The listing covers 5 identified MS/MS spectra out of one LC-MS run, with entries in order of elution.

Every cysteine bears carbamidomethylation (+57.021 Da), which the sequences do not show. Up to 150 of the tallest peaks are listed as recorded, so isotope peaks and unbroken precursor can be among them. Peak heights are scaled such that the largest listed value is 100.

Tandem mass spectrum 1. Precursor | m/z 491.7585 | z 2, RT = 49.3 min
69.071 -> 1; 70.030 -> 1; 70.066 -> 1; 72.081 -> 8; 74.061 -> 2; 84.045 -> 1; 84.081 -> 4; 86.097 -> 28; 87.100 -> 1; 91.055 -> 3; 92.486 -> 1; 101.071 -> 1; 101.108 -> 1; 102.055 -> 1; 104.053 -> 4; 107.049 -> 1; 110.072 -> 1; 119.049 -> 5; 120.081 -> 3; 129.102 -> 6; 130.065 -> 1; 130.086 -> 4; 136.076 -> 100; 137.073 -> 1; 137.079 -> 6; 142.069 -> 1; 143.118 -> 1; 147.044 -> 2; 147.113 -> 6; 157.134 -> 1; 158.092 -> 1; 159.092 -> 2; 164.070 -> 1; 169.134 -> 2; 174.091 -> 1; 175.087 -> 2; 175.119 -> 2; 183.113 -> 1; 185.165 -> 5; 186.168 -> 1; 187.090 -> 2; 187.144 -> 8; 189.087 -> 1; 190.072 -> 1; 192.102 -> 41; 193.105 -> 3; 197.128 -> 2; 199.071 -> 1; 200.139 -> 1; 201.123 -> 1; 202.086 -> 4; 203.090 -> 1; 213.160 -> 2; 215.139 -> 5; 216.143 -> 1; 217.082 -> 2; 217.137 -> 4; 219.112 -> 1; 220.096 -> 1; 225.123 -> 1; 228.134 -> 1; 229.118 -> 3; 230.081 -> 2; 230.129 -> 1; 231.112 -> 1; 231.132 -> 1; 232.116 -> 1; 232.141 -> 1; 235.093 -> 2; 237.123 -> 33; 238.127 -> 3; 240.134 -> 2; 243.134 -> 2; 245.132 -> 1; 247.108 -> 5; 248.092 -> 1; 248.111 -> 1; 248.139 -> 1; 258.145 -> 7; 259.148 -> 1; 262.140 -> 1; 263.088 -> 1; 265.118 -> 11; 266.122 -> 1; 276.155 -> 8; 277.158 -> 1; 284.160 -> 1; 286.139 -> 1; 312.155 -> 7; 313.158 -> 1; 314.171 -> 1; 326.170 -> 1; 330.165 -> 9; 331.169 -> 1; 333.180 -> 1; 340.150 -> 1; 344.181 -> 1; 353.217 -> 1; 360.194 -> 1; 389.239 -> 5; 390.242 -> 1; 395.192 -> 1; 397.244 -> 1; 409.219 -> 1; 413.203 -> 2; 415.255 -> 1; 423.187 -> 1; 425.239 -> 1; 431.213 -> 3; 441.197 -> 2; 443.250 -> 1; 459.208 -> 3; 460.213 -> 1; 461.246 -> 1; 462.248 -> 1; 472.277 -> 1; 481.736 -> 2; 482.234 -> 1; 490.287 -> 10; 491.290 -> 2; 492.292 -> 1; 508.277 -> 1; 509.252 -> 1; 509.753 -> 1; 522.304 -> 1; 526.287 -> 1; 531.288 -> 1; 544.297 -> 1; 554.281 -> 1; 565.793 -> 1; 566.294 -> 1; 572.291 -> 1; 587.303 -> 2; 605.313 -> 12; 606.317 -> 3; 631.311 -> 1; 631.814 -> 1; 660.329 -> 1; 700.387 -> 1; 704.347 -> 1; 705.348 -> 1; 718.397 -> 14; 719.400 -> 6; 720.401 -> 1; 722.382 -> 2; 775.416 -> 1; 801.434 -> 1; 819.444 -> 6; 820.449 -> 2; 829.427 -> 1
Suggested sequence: YTIDTLEK
Probability: 99%
Mods: none
Elemental formula: C44H71N9O16
Share of listed intensity explained: 67%
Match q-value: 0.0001
Protein's organism: Dicentrarchus labrax
Ions assigned: 74.061 -> imm T | 84.045 -> imm E-H2O | 84.081 -> imm K-NH3 | 86.097 -> imm L/I | 87.100 -> imm L/I iso1 | 101.108 -> imm K | 102.055 -> imm E | 129.102 -> y(1)-H2O | 130.086 -> y(1)-NH3 | 136.076 -> imm Y | 137.079 -> imm Y iso1 | 147.113 -> y(1) | 187.144 -> int. TI-CO | 189.087 -> int. DT-CO | 197.128 -> int. TI-H2O | 199.071 -> int. DT-H2O | 201.123 -> int. ID-CO | 215.139 -> int. TI | 216.143 -> int. TI iso1 | 217.082 -> int. DT | 225.123 -> int. LE-H2O | 229.118 -> int. ID | 237.123 -> a(2) | 238.127 -> a(2) iso1 | 243.134 -> int. LE | 247.108 -> b(2)-H2O | 248.111 -> b(2)-H2O iso1 | 258.145 -> y(2)-H2O | 259.148 -> y(2)-H2O iso1 | 265.118 -> b(2) | 266.122 -> b(2) iso1 | 276.155 -> y(2) | 277.158 -> y(2) iso1 | 312.155 -> int. TID-H2O | 313.158 -> int. TID-H2O iso1 | 326.170 -> int. TLE-H2O | 330.165 -> int. TID | 331.169 -> int. TID iso1 | 344.181 -> int. TLE | 360.194 -> b(3)-H2O | 389.239 -> y(3) | 390.242 -> y(3) iso1 | 431.213 -> int. TIDT | 443.250 -> int. IDTL | 459.208 -> int. DTLE | 460.213 -> int. DTLE iso1 | 472.277 -> y(4)-H2O | 587.303 -> y(5)-H2O | 605.313 -> y(5) | 606.317 -> y(5) iso1 | 700.387 -> y(6)-H2O | 718.397 -> y(6) | 719.400 -> y(6) iso1 | 720.401 -> y(6) iso2 | 801.434 -> y(7)-H2O | 819.444 -> y(7) | 820.449 -> y(7) iso1

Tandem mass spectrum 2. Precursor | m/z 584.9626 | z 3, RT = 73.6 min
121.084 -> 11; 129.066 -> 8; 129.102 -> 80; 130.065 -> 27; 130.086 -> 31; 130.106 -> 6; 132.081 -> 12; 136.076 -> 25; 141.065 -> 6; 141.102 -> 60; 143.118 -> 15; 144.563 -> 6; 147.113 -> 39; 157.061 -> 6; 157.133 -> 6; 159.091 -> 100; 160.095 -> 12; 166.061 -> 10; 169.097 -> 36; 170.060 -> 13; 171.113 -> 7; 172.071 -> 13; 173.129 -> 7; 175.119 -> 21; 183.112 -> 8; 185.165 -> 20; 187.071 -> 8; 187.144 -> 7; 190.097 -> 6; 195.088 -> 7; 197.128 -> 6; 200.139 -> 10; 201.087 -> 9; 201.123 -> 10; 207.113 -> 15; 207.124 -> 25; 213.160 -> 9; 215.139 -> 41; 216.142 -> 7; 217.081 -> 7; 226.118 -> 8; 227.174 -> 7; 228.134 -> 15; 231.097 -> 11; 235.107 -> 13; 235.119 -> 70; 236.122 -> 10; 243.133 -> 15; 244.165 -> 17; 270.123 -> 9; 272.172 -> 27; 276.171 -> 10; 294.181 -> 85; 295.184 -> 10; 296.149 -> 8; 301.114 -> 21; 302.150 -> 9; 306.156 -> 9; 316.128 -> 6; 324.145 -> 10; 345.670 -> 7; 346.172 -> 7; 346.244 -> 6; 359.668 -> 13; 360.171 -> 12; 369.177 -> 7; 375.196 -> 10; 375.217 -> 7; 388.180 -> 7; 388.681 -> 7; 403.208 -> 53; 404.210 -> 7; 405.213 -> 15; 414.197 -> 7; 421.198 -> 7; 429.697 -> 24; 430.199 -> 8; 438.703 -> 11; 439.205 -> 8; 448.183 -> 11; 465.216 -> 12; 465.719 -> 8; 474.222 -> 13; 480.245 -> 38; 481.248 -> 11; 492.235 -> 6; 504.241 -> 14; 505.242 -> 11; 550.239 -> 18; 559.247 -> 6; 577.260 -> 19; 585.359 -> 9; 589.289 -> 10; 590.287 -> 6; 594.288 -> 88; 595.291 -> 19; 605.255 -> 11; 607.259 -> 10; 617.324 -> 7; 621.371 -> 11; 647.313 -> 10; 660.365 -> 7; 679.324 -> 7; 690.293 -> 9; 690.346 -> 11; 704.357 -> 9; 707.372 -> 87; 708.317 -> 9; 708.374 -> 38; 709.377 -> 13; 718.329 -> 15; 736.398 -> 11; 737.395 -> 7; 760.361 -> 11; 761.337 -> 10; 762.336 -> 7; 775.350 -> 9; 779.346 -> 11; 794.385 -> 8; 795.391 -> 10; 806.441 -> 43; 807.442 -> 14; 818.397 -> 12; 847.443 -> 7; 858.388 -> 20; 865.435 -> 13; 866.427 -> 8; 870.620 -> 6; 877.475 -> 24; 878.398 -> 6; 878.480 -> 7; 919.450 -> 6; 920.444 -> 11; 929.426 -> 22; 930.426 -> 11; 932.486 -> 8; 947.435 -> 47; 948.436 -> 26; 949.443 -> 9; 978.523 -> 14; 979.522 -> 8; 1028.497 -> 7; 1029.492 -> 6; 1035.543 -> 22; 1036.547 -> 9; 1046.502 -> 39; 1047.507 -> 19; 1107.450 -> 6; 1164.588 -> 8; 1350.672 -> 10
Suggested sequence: PAPHWEGTAVINGEFK
Probability: 90%
Mods: none
Elemental formula: C81H117N21O23
Share of listed intensity explained: 71%
Ions assigned: 129.102 -> y(1)-H2O | 130.086 -> y(1)-NH3 | 130.106 -> y(1)-H2O iso1 | 141.102 -> a(2) | 143.118 -> int. AV-CO | 147.113 -> y(1) | 159.091 -> imm W | 160.095 -> imm W iso1 | 169.097 -> b(2) | 171.113 -> int. AV | 172.071 -> int. NG | 185.165 -> int. VI-CO | 187.071 -> int. EG | 200.139 -> int. IN-CO | 207.124 -> int. PH-CO | 213.160 -> int. VI | 228.134 -> int. IN | 235.119 -> int. PH | 236.122 -> int. PH iso1 | 276.171 -> y(2)-H2O | 294.181 -> y(2) | 295.184 -> y(2) iso1 | 296.149 -> int. HW-CO | 301.114 -> int. NGE | 306.156 -> int. APH | 316.128 -> int. WE | 324.145 -> int. HW | 359.668 -> b(6)^2 | 360.171 -> b(6)^2 iso1 | 375.217 -> a(4) | 388.180 -> b(7)^2 | 388.681 -> b(7)^2 iso1 | 403.208 -> b(4) | 404.210 -> b(4) iso1 | 405.213 -> y(3)-H2O | 414.197 -> int. INGE | 421.198 -> int. PHW | 429.697 -> b(8)-H2O^2 | 430.199 -> b(8)-H2O^2 iso1 | 438.703 -> b(8)^2 | 439.205 -> b(8)^2 iso1 | 448.183 -> int. NGEF | 465.216 -> b(9)-H2O^2 | 465.719 -> b(9)-H2O^2 iso1 | 474.222 -> b(9)^2 | 480.245 -> y(4) | 481.248 -> y(4) iso1 | 492.235 -> int. APHW | 550.239 -> int. PHWE | 577.260 -> y(5)-NH3 | 589.289 -> b(5) | 590.287 -> b(5) iso1 | 594.288 -> y(5) | 595.291 -> y(5) iso1 | 607.259 -> int. PHWEG | 690.346 -> y(6)-NH3 | 707.372 -> y(6) | 708.374 -> y(6) iso1 | 709.377 -> y(6) iso2 | 718.329 -> b(6) | 775.350 -> b(7) | 806.441 -> y(7) | 807.442 -> y(7) iso1 | 858.388 -> b(8)-H2O | 877.475 -> y(8) | 878.480 -> y(8) iso1 | 929.426 -> b(9)-H2O | 930.426 -> b(9)-H2O iso1 | 947.435 -> b(9) | 948.436 -> b(9) iso1 | 949.443 -> b(9) iso2 | 978.523 -> y(9) | 979.522 -> y(9) iso1 | 1028.497 -> b(10)-H2O | 1029.492 -> b(10)-H2O iso1 | 1035.543 -> y(10) | 1036.547 -> y(10) iso1 | 1046.502 -> b(10) | 1047.507 -> b(10) iso1 | 1164.588 -> y(11) | 1350.672 -> y(12)
Probably mixed in: IEWMESHQDAELEDFQAKK/4 at m/z 584.27, with 243.133 -> b(2) | 346.244 -> y(3) | 621.371 -> y(5) | 736.398 -> y(6) | 865.435 -> y(7)

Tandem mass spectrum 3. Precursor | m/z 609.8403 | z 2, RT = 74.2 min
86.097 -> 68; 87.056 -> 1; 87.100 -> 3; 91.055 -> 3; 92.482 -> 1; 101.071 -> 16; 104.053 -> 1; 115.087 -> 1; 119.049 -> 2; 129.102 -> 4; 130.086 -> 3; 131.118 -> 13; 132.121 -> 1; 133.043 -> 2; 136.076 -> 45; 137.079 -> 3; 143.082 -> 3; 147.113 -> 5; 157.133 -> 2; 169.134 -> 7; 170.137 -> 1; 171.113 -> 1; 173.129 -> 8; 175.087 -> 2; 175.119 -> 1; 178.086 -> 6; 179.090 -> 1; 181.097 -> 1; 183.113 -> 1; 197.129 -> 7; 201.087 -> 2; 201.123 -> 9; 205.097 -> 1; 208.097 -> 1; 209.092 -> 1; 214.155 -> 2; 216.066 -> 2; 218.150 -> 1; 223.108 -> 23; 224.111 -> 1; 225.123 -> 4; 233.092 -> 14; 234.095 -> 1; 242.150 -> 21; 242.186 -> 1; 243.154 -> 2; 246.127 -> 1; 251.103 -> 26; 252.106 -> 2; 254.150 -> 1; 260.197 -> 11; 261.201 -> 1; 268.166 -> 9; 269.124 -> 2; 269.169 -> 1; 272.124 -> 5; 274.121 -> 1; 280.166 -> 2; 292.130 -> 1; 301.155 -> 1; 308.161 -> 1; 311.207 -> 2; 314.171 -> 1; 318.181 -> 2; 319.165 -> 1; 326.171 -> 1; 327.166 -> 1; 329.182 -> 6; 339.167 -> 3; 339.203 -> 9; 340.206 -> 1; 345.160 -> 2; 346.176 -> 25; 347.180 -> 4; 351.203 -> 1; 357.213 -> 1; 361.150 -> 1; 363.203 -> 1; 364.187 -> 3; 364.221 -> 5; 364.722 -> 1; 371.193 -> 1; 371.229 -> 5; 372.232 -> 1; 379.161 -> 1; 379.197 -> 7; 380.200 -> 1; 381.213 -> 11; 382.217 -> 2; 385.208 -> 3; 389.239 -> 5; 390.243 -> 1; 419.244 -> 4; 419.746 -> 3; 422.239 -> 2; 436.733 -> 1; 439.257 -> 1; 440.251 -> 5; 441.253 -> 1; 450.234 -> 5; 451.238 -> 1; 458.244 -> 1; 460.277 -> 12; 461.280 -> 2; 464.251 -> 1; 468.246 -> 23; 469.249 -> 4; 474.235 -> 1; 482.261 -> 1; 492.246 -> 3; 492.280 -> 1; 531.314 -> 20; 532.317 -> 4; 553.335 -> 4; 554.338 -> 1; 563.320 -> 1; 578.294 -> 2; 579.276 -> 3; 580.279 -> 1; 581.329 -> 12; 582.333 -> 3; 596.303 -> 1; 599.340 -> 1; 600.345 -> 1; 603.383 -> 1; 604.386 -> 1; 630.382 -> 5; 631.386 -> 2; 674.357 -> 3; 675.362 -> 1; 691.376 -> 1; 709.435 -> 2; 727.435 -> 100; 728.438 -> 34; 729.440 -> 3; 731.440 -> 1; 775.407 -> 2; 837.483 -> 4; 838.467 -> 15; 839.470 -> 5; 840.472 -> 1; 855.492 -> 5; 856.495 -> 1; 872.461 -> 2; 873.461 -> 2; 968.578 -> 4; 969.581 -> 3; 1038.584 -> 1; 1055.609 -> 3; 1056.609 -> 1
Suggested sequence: YSLQPVAAELK
Probability: 99%
Mods: none
Elemental formula: C56H91N13O17
Share of listed intensity explained: 82%
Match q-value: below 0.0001
Protein's organism: Dicentrarchus labrax
Ions assigned: 86.097 -> imm L/I | 87.100 -> imm L/I iso1 | 101.071 -> imm Q | 115.087 -> int. AA-CO | 129.102 -> y(1)-H2O | 130.086 -> y(1)-NH3 | 136.076 -> imm Y | 137.079 -> imm Y iso1 | 143.082 -> int. AA | 147.113 -> y(1) | 169.134 -> int. PV-CO | 170.137 -> int. PV-CO iso1 | 171.113 -> int. VA | 173.129 -> int. SL-CO | 183.113 -> int. SL-H2O | 197.129 -> int. PV | 201.087 -> int. AE | 201.123 -> int. SL | 214.155 -> int. LQ-CO | 223.108 -> a(2) | 224.111 -> a(2) iso1 | 233.092 -> b(2)-H2O | 234.095 -> b(2)-H2O iso1 | 242.150 -> int. LQ | 242.186 -> y(2)-H2O | 243.154 -> int. LQ iso1 | 251.103 -> b(2) | 252.106 -> b(2) iso1 | 260.197 -> y(2) | 261.201 -> y(2) iso1 | 268.166 -> int. PVA | 269.169 -> int. PVA iso1 | 272.124 -> int. AAE | 314.171 -> int. AEL | 329.182 -> int. SLQ | 339.203 -> int. LQP | 340.206 -> int. LQP iso1 | 346.176 -> b(3)-H2O | 347.180 -> b(3)-H2O iso1 | 364.187 -> b(3) | 364.221 -> y(7)^2 | 364.722 -> y(7)^2 iso1 | 371.193 -> int. VAAE | 371.229 -> y(3)-H2O | 372.232 -> y(3)-H2O iso1 | 385.208 -> int. AAEL | 389.239 -> y(3) | 390.243 -> y(3) iso1 | 419.244 -> y(8)-H2O^2 | 419.746 -> y(8)-H2O^2 iso1 | 460.277 -> y(4) | 461.280 -> y(4) iso1 | 464.251 -> a(4) | 468.246 -> int. PVAAE | 469.249 -> int. PVAAE iso1 | 474.235 -> b(4)-H2O | 492.246 -> b(4) | 531.314 -> y(5) | 532.317 -> y(5) iso1 | 581.329 -> int. PVAAEL | 582.333 -> int. PVAAEL iso1 | 630.382 -> y(6) | 631.386 -> y(6) iso1 | 727.435 -> y(7) | 728.438 -> y(7) iso1 | 729.440 -> y(7) iso2 | 837.483 -> y(8)-H2O | 838.467 -> y(8)-NH3 | 839.470 -> y(8)-NH3 iso1 | 840.472 -> y(8)-NH3 iso2 | 855.492 -> y(8) | 856.495 -> y(8) iso1 | 968.578 -> y(9) | 969.581 -> y(9) iso1 | 1038.584 -> y(10)-NH3 | 1055.609 -> y(10) | 1056.609 -> y(10) iso1

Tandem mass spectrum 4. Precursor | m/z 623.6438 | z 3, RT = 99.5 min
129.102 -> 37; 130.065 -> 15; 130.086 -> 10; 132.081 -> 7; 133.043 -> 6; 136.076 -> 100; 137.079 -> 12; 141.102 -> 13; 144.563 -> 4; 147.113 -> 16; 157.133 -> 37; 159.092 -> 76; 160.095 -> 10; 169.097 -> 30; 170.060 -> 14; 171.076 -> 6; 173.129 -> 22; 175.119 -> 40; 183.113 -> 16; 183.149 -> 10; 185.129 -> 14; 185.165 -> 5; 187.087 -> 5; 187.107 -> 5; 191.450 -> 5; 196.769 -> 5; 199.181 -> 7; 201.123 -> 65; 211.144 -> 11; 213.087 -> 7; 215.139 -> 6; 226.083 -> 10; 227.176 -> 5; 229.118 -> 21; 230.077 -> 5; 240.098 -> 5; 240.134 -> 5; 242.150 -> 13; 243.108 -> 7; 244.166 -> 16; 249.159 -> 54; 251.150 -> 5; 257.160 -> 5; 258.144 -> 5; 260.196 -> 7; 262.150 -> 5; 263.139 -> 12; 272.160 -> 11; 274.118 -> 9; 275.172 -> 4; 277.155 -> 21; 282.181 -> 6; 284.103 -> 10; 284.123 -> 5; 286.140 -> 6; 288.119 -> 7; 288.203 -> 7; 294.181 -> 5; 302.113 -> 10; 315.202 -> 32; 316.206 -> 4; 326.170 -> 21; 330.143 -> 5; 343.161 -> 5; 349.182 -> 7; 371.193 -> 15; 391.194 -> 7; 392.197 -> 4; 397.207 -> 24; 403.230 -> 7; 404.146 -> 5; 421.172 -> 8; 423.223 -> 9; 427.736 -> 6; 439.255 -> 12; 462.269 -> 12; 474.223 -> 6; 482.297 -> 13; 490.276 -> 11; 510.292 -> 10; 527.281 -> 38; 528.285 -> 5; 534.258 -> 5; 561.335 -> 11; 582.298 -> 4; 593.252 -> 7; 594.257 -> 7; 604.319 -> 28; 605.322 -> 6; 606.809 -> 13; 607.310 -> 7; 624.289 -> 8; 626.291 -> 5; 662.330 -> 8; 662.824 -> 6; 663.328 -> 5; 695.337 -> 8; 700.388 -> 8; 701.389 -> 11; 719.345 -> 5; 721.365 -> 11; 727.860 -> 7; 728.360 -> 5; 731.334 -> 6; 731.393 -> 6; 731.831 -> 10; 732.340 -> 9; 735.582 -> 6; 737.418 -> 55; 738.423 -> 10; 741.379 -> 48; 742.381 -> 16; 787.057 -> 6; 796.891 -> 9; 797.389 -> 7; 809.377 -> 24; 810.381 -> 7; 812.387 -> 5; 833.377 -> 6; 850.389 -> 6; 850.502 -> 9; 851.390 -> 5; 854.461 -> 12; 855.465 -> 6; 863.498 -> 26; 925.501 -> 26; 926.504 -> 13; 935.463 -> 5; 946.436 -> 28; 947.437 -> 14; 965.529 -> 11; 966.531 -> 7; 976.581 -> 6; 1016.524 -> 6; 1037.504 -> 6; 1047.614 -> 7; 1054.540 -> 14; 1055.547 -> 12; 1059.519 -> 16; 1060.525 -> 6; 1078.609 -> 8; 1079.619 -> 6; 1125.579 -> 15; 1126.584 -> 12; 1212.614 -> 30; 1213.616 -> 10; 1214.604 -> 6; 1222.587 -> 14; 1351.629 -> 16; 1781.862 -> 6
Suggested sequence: YLIQEYLHNYEVER
Probability: 99%
Mods: none
Elemental formula: C86H125N21O26
Share of listed intensity explained: 22%
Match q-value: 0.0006
Protein's organism: Dicentrarchus labrax
Ions assigned: 136.076 -> imm Y | 137.079 -> imm Y iso1 | 175.119 -> y(1) | 249.159 -> a(2) | 277.155 -> b(2) | 371.193 -> int. IQE | 403.230 -> y(3) | 421.172 -> int. QEY | 534.258 -> int. IQEY | 695.337 -> y(5) | 731.831 -> y(11)-NH3^2 | 796.891 -> y(12)^2 | 797.389 -> y(12)^2 iso1 | 809.377 -> y(6) | 810.381 -> y(6) iso1 | 946.436 -> y(7) | 947.437 -> y(7) iso1 | 1059.519 -> y(8) | 1060.525 -> y(8) iso1 | 1222.587 -> y(9) | 1351.629 -> y(10)

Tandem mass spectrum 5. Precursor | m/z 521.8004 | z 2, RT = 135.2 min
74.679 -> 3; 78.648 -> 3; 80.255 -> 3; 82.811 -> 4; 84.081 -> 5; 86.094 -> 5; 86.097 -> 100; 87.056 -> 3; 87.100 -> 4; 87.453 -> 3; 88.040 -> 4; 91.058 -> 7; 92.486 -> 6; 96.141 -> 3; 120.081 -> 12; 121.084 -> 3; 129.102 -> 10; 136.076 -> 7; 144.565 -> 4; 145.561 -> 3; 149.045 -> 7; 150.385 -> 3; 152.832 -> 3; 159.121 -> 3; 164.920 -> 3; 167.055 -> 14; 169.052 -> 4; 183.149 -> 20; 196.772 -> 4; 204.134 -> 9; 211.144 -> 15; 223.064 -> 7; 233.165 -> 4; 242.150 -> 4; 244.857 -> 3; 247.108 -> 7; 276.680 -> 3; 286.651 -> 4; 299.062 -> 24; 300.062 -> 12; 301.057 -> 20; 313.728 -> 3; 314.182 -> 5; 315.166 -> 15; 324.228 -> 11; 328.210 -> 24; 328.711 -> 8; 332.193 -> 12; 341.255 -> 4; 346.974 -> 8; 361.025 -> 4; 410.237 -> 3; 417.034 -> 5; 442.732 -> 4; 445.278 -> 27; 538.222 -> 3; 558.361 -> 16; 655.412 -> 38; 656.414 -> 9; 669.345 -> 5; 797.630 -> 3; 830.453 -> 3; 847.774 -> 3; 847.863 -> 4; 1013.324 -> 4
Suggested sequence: (-17.03)-QYLPLLQGK
Probability: 99%
Mods: cyclisation to pyroglutamate on the N-terminus
Elemental formula: C50H79N11O13
Share of listed intensity explained: 59%
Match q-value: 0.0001
Protein's organism: Dicentrarchus labrax
Ions assigned: 84.081 -> imm K-NH3 | 86.097 -> imm L/I | 87.100 -> imm L/I iso1 | 129.102 -> y(1)-H2O | 136.076 -> imm Y | 183.149 -> int. LP-CO | 204.134 -> y(2) | 211.144 -> int. LP | 242.150 -> int. LQ | 247.108 -> a(2) | 314.182 -> y(3)-H2O | 315.166 -> y(3)-NH3 | 324.228 -> int. LPL | 328.210 -> y(6)^2 | 328.711 -> y(6)^2 iso1 | 332.193 -> y(3) | 445.278 -> y(4) | 558.361 -> y(5) | 655.412 -> y(6) | 656.414 -> y(6) iso1

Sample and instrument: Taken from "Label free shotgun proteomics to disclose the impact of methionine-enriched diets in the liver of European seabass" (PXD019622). This sample is of Dicentrarchus labrax origin. European seabass juveniles were fed plant-based diets with four dietary methionine levels (0.77%, 1%, 1.36% and 1.66% w/w; 1% is the reference diet) for 85 days in triplicate tanks. Liver proteomes of three fish per tank (nine per diet) were compared by label-free shotgun proteomics to assess the hepatic response to methionine supplementation. The protein sample was treated with trypsin for digestion. Measured on Q Exactive.